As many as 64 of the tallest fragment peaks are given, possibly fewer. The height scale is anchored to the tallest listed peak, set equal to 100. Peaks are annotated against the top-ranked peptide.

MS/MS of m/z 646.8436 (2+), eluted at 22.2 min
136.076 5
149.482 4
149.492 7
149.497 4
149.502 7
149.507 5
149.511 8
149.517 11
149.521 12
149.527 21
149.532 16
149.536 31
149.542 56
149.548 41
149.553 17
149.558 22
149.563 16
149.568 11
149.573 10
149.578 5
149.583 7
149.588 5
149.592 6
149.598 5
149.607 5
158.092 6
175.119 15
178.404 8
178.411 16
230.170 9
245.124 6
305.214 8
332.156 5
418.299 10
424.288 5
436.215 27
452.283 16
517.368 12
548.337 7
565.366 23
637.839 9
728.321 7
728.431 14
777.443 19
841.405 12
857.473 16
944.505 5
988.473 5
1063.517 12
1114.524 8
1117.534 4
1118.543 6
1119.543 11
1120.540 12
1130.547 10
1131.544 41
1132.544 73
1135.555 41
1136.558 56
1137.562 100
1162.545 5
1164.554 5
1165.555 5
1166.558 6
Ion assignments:
175.119: y1
436.215: y4
728.321: y6
841.405: y7
452.283: b1
565.366: b2
728.431: b3
857.473: b4
944.505: b5
158.092: y1-NH3
245.124: y2-NH3
332.156: y3-NH3
424.288: a1
637.839: precursor-H2O 2+
136.076: immonium Y
305.214: intact tag
First choice: [+304.2071]-FLYESSSR - 0.99
Theoretical neutral mass: 1291.6733 Da | Matched intensity: 18% | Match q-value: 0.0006 | Protein match: Condensin-2 complex subunit G2 (NCAPG2, Q86XI2) | Residues: 1128-1135 | Protein's organism: Homo sapiens | Measured neutral mass: 1291.673 Da | Order not fixed by the main ion series: none

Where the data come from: Source species: Homo sapiens. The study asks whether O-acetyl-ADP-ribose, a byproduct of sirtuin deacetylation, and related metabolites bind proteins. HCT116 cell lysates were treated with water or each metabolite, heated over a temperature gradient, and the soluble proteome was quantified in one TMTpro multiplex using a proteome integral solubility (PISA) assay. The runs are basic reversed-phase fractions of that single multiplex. Experimental condition: strain: HCT116; material: cell lysate; extract: soluble fraction after 48-58 °C heat gradient; multiplexed treatments: water control, O-acetyl-ADP-ribose, ADP-ribose, nicotinamide, NAD, AMP (1 mM each). The protease here was trypsin. Measured on Orbitrap Fusion Lumos (HCD).